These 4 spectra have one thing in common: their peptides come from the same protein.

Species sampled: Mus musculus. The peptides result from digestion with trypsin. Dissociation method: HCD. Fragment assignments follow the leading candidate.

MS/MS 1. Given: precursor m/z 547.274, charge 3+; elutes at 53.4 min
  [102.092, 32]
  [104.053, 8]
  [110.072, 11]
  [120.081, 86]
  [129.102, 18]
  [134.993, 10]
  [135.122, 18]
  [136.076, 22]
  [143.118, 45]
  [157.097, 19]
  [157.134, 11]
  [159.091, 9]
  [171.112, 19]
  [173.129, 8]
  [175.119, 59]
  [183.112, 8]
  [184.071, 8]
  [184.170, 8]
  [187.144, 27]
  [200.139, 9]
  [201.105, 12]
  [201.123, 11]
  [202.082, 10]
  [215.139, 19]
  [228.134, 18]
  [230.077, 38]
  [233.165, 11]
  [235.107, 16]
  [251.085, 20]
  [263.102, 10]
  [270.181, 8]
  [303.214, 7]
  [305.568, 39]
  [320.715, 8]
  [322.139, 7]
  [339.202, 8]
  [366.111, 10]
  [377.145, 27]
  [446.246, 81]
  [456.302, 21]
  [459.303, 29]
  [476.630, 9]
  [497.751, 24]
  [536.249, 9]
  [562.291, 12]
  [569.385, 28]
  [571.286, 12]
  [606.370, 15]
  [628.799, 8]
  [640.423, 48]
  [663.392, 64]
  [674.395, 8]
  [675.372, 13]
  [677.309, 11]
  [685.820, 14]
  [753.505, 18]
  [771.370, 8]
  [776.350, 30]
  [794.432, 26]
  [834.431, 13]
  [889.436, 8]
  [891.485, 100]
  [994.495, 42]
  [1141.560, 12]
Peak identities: 104.053 (immonium M), 120.081 (immonium F), 129.102 (a2), 143.118 (int GI-28), 157.097 (b2), 171.112 (int GI), 175.119 (y1), 200.139 (int IN-28), 202.082 (int ND-28), 228.134 (int IN), 230.077 (int ND), 235.107 (int DF-28), 251.085 (int FC), 263.102 (int DF), 270.181 (b3), 303.214 (y2), 366.111 (int DFC), 377.145 (int NDF), 446.246 (y8(2+)), 459.303 (y4), 497.751 (y9(2+)), 571.286 (y10(2+)), 606.370 (y5), 628.799 (y11(2+)), 663.392 (y6), 677.309 (y12-17(2+)), 685.820 (y12(2+)), 794.432 (y7), 891.485 (y8), 994.495 (y9), 1141.560 (y10)
Candidates, best first:
* VGINDFCPMGFGVKR | 0.99

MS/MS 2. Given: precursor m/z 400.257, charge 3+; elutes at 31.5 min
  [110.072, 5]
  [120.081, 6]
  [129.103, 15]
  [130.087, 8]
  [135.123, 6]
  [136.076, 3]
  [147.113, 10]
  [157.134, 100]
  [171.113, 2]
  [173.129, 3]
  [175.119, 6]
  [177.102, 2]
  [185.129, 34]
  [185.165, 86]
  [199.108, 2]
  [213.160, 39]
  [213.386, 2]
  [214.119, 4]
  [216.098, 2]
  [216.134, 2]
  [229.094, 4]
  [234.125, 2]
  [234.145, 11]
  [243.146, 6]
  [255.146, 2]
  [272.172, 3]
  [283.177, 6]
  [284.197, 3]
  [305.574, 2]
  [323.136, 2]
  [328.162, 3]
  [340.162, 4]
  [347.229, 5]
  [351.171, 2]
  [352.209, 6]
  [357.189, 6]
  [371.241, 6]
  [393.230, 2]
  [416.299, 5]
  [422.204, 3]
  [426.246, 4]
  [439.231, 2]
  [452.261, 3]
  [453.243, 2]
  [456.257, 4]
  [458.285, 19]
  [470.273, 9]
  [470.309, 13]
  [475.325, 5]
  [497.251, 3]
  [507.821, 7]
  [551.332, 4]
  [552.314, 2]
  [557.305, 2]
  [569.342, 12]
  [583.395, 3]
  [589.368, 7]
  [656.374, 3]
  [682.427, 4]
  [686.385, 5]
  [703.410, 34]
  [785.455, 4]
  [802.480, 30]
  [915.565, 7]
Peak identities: 129.103 (y1-18), 130.087 (y1-17), 147.113 (y1), 157.134 (a2), 185.129 (b2), 185.165 (int LV-28), 213.160 (int LV), 214.119 (int VN), 216.134 (y2-18), 229.094 (int NN), 234.145 (y2), 243.146 (int NK), 284.197 (b3), 328.162 (int VNN), 347.229 (y3), 352.209 (y6(2+)), 357.189 (int NNK), 393.230 (y7-17(2+)), 456.257 (int VNNK), 458.285 (y8(2+)), 470.273 (int NNKI), 475.325 (y4), 507.821 (y9(2+)), 589.368 (y5), 686.385 (y6-17), 703.410 (y6), 785.455 (y7-17), 802.480 (y7), 915.565 (y8)
Candidates, best first:
* ALVLVNNKISK | 0.99

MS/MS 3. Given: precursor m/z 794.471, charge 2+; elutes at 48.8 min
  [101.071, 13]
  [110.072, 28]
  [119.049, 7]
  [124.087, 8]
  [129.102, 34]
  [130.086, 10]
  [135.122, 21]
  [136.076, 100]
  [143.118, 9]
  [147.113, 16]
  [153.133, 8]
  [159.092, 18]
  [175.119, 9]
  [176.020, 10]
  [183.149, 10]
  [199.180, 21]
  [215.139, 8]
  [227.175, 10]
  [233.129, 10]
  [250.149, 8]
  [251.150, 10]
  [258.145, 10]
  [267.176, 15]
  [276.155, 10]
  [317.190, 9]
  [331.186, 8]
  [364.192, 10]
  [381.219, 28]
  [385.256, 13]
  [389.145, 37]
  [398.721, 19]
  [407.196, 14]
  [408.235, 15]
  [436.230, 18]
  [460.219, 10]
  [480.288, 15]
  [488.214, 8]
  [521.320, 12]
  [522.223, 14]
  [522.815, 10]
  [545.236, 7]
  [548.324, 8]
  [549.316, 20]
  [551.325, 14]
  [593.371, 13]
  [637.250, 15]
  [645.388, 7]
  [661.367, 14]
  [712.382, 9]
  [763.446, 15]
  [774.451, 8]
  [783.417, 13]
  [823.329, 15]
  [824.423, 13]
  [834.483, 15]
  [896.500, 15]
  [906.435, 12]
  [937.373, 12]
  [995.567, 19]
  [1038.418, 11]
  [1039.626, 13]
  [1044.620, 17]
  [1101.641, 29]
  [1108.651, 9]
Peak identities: 101.071 (immonium Q), 110.072 (immonium H), 135.122 (y1-18), 136.076 (immonium Y), 143.118 (a2), 153.133 (y1), 250.149 (y2-17), 267.176 (y2), 364.192 (y3-17), 381.219 (y3), 408.235 (a4), 436.230 (b4), 480.288 (y4), 521.320 (a5), 549.316 (b5), 593.371 (y5), 645.388 (y11(2+)), 712.382 (b6), 783.417 (b7), 896.500 (b8), 995.567 (b9), 1039.626 (y9), 1108.651 (b10)
Candidates, best first:
* GLQHLYALVLVNNK[Label:13C(6)] | 0.99

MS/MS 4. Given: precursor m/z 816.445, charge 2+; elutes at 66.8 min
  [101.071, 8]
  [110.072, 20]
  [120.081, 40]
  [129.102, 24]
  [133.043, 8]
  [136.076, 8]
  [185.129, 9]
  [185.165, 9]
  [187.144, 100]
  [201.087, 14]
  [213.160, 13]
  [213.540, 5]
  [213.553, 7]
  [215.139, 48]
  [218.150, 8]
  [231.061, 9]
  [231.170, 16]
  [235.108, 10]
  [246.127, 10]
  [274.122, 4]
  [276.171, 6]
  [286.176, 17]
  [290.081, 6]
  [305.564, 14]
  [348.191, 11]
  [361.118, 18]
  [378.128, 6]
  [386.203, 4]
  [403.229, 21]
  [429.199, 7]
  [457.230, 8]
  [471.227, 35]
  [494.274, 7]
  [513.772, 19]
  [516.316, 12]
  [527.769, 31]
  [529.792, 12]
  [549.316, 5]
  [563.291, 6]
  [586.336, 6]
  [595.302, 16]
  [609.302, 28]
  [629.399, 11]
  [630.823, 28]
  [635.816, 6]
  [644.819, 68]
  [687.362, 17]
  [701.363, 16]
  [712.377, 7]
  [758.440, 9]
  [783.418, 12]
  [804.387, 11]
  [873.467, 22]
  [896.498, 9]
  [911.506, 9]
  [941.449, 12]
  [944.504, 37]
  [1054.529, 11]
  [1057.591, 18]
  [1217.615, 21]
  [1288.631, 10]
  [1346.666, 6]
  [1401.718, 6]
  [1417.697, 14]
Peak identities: 101.071 (immonium Q), 110.072 (immonium H), 120.081 (immonium F), 136.076 (immonium Y), 213.160 (y2-18), 231.061 (b2), 231.170 (y2), 348.191 (int LYA), 378.128 (b3), 471.227 (b8(2+)), 527.769 (b9(2+)), 609.302 (b10(2+)), 635.816 (b11-18(2+)), 644.819 (b11(2+)), 701.363 (b12(2+)), 804.387 (b7), 941.449 (b8), 1054.529 (b9), 1288.631 (b11), 1401.718 (b12)
Candidates, best first:
* DDFKGLQHLYALVL | 0.99

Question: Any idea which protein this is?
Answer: Biglycan (Bgn, P28653).

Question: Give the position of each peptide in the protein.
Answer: DDFKGLQHLYALVL (109-122), GLQHLYALVLVNNK (113-126), ALVLVNNKISK (119-129), VGINDFCPMGFGVKR (316-330).

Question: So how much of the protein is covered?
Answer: 10% of the sequence (36 out of 369 residues).